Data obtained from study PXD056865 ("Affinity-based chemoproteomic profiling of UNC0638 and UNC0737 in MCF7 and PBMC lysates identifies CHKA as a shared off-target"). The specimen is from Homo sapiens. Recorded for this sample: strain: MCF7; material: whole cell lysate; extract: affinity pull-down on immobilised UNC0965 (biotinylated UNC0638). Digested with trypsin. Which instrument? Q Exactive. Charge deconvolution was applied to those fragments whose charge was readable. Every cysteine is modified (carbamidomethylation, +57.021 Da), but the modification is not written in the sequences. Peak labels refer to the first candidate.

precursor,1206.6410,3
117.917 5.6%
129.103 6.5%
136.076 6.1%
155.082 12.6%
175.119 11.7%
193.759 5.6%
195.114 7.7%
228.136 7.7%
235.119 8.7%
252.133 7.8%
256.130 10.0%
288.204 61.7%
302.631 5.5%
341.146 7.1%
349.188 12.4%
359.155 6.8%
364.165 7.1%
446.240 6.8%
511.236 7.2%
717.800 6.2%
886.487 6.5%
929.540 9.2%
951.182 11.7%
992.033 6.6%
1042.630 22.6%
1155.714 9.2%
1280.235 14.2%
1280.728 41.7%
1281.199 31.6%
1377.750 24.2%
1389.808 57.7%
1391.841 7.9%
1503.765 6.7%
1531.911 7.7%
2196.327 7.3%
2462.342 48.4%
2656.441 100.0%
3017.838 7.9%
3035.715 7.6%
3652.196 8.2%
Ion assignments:
y1 175.119
y2 288.204
y9 929.540
y10 1042.630
y11 1155.714
y13 1389.808
y15 1531.911
y27 2462.342
y29 2656.441
b4 359.155
b4-H2O 341.146
int(PG) 155.082
int(PP) 195.114
int(PH) 235.119
int(PGP) 252.133
int(ASP) 256.130
int(PGPP) 349.188
int(PGPPP) 446.240
ID: EAASPGTPGPPPPPPAASGPGPGAAAAPHLLAASILADLR 90%
Error: +0.3 ppm | Matched intensity: 63% | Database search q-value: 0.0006 | Protein match: Krueppel-like factor 16 (KLF16, Q9BXK1) | Residues: 49-88